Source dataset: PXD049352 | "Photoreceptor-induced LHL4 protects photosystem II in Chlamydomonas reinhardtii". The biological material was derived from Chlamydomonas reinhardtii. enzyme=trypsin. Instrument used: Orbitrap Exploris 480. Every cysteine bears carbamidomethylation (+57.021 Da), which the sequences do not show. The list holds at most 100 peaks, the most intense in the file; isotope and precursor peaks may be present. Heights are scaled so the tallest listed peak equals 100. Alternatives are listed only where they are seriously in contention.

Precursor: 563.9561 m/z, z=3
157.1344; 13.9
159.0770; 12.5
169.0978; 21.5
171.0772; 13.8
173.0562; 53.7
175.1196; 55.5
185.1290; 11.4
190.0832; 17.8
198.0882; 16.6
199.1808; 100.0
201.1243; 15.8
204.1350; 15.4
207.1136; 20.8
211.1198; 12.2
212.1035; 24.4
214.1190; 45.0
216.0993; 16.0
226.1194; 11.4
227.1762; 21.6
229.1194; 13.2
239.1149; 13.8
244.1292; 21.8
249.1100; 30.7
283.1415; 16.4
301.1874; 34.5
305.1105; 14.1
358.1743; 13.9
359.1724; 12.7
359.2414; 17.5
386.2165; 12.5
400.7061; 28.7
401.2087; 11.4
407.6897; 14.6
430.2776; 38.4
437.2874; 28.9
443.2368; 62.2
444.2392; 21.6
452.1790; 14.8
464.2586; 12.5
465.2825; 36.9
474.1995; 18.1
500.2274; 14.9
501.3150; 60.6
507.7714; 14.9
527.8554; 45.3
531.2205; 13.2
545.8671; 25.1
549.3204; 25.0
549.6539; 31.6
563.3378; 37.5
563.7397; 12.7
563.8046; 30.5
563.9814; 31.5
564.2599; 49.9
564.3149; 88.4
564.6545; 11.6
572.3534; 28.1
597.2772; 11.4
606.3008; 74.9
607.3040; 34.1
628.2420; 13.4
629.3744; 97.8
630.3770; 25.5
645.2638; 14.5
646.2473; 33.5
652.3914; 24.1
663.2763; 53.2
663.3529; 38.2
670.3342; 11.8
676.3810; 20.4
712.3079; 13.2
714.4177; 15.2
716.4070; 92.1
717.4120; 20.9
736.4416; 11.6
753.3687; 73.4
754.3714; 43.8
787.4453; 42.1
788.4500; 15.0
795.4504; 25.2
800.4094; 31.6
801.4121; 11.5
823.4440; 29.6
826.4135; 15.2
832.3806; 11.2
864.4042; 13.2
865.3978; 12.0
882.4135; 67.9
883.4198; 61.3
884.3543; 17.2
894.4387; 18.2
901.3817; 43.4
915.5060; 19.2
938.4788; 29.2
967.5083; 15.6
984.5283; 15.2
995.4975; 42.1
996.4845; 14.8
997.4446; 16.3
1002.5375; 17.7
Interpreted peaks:
- y1, 175.1196
- y3, 359.2414
- y4, 430.2776
- y5, 501.3150
- y6, 572.3534
- y7, 629.3744
- y8, 716.4070
- y9, 787.4453
- y11, 915.5060
- y12, 1002.5375
- b3, 214.1190
- b11, 832.3806
- y12-H2O, 984.5283
- b4-H2O, 283.1415
- internal-SGA-H2O, 198.0882
- internal-SGA, 216.0993
- y7+i, 630.3770
- y8+i, 717.4120
- y9+i, 788.4500
First choice: AAASTSGAASGAASGAAALAR (0.99)
Mods: none; Error: +1.4 ppm; Intensity explained: 23%; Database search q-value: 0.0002; Source protein: Protein kinase domain-containing protein (CHLRE_06g269801v5, A0A2K3DN84); Species: Chlamydomonas reinhardtii; Observed mass: 1688.846 Da; Residues whose order the peaks leave open: S4-A9, L19-A20